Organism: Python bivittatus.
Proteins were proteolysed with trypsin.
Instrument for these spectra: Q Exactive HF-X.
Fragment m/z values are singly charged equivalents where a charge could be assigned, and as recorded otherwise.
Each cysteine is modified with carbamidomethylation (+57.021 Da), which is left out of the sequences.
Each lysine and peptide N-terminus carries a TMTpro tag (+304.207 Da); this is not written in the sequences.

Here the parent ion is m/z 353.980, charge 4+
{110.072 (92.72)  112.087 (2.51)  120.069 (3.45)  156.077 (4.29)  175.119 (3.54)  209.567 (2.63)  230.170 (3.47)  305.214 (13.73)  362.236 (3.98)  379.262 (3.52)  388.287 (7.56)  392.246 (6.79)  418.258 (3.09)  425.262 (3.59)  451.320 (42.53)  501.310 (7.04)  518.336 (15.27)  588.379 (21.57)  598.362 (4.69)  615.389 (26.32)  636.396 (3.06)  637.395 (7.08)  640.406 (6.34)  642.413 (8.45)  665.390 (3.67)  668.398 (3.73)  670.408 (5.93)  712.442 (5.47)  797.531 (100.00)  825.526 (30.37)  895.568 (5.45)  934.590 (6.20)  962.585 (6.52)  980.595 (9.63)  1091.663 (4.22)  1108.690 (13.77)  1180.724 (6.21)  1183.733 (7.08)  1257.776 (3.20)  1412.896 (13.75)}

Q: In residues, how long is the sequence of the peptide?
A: 7 residues.

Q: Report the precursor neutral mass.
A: M = (m/z − 1.00728) × 4 = 1411.891 Da.

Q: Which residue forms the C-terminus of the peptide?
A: K, that is, lysine.

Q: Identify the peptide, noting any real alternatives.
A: GRPPLHK (firm, 99%)

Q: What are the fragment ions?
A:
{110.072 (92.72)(Imm-H)  112.087 (2.51)(Imm-R-NH3)  120.069 (3.45)(n/a)  156.077 (4.29)(n/a)  175.119 (3.54)(n/a)  209.567 (2.63)(n/a)  230.170 (3.47)(n/a)  305.214 (13.73)(cleaved tag)  362.236 (3.98)(b1)  379.262 (3.52)(n/a)  388.287 (7.56)(n/a)  392.246 (6.79)(n/a)  418.258 (3.09)(n/a)  425.262 (3.59)(n/a)  451.320 (42.53)(y1)  501.310 (7.04)(b2-NH3)  518.336 (15.27)(b2)  588.379 (21.57)(y2)  598.362 (4.69)(b3-NH3)  615.389 (26.32)(b3)  636.396 (3.06)(n/a)  637.395 (7.08)(n/a)  640.406 (6.34)(n/a)  642.413 (8.45)(n/a)  665.390 (3.67)(n/a)  668.398 (3.73)(n/a)  670.408 (5.93)(n/a)  712.442 (5.47)(b4)  797.531 (100.00)(a5)  825.526 (30.37)(b5)  895.568 (5.45)(y5)  934.590 (6.20)(a6)  962.585 (6.52)(b6)  980.595 (9.63)(n/a)  1091.663 (4.22)(n/a)  1108.690 (13.77)(n/a)  1180.724 (6.21)(n/a)  1183.733 (7.08)(n/a)  1257.776 (3.20)(n/a)  1412.896 (13.75)(precursor)}

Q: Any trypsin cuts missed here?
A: There are none.

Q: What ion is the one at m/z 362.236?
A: The ion observed at m/z 362.236 is b1. It represents the first residue (G), charge 1+.

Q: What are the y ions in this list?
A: y1, y2 and y5.

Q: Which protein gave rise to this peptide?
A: Cohesin subunit SA (STAG1, A0A9F2KTF4), residues 1084 to 1090.